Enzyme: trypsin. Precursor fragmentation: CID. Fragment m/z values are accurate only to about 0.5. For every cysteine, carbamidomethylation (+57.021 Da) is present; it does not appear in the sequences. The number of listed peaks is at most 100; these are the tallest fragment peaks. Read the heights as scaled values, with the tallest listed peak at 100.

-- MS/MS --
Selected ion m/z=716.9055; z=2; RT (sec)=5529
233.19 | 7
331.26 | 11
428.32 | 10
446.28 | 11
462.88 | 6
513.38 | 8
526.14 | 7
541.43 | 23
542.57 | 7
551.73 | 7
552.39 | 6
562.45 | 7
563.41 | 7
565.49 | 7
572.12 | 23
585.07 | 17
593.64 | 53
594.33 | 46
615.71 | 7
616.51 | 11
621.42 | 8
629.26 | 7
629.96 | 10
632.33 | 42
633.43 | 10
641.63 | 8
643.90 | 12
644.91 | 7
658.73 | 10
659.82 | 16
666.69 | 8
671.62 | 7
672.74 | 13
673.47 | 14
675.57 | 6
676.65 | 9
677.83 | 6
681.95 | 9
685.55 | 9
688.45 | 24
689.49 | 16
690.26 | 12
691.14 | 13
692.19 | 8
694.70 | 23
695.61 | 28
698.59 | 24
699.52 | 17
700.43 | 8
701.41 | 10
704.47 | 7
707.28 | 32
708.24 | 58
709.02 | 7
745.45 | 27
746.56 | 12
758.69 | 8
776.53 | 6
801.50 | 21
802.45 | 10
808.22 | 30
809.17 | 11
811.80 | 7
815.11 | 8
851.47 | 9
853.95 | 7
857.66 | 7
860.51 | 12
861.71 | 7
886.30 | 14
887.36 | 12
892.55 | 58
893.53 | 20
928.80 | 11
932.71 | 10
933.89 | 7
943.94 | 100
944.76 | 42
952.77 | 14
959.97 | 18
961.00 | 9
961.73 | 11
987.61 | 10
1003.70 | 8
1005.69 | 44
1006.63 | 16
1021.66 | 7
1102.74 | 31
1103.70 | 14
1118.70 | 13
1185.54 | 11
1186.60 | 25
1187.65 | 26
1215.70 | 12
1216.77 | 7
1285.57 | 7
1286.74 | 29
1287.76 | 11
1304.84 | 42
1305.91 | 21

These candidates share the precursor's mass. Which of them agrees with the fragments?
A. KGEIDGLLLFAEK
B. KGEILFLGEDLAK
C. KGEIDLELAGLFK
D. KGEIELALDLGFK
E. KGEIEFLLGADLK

Best fit: B

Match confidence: confident
Explained peaks: 331.26 (y3); 428.32 (b4); 446.28 (y4); 513.38 (a5); 541.43 (b5); 542.57 (b5 13C); 632.33 (y6); 633.43 (y6 13C); 688.45 (b6); 708.24 (p-H2O 2+); 745.45 (y7); 746.56 (y7 13C); 801.50 (b7); 802.45 (b7 13C); 892.55 (y8); 893.53 (y8 13C); 987.61 (b9); 1005.69 (y9); 1006.63 (y9 13C); 1102.74 (b10); 1103.70 (b10 13C); 1118.70 (y10); 1215.70 (b11); 1216.77 (b11 13C); 1286.74 (b12); 1304.84 (y12); 1305.91 (y12 13C)